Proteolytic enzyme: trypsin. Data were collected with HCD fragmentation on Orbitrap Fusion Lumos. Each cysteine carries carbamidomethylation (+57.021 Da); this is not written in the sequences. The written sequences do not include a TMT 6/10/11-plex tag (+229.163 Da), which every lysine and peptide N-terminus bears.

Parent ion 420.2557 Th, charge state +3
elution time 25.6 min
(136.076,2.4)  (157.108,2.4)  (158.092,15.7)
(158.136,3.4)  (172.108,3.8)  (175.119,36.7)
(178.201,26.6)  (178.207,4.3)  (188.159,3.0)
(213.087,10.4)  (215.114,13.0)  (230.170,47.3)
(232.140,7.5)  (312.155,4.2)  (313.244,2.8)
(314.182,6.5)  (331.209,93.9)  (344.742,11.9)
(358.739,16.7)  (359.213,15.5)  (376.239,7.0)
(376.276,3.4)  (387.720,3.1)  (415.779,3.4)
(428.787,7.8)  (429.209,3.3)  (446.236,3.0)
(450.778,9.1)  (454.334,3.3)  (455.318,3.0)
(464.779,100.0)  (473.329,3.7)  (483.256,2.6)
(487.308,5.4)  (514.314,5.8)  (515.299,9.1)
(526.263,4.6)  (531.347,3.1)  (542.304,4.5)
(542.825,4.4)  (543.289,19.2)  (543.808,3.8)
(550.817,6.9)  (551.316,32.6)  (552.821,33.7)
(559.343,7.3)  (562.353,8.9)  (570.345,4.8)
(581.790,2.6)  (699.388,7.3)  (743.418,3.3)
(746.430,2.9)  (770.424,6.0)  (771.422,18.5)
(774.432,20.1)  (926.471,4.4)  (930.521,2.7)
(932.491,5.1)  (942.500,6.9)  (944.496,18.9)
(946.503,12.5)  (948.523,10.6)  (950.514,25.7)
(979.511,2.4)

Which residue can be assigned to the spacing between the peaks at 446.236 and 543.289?
They sit 97.053 apart, and that matches proline (P) (residue mass 97.053).

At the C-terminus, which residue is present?
Arginine (R).

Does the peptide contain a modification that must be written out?
Negative.

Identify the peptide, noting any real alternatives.
EKPDVGR
Confidence: 0.99

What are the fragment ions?
157.11 y1-18; 158.09 y1-17; 175.12 y1; 213.09 int. PD; 215.11 y2-17; 230.17 whole tag; 232.14 y2; 312.16 int. PDV; 314.18 y3-17; 331.21 y3; 358.74 b2^2+; 359.21 b1; 429.21 y4-17; 446.24 y4; 450.78 y6^2+; 455.32 int. KP; 464.78 b4^2+; 514.31 b5^2+; 526.26 y5-17; 542.83 b6^2+; 543.29 y5; 570.35 int. KPD

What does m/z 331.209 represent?
m/z 331.209 is assigned as y3, that is, the last 3 residues (VGR), charge 1+.

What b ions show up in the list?
b1, b2, b4, b5 and b6.

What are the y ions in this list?
y1, y2, y3, y4, y5 and y6.

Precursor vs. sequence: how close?
The theoretical value, m/z 420.2555, yields a relative error of +0.5 ppm.